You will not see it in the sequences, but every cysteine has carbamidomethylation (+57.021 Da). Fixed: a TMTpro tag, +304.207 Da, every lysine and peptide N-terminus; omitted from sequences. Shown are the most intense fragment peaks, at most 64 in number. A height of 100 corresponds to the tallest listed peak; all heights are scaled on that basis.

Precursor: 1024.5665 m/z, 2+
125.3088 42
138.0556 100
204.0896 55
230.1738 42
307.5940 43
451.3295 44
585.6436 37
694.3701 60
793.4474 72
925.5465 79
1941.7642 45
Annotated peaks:
925.5465  y5
694.3701  b5
793.4474  b6 +V
Hits:
- SSGASVTTQPTEFK (confidence 60%)
Neutral mass: 2047.118 Da

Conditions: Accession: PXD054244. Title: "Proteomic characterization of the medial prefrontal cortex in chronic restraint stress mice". Source organism: Mus musculus. Sample conditions: material: medial prefrontal cortex. The protease used was trypsin. Acquisition was done on Orbitrap Fusion Lumos.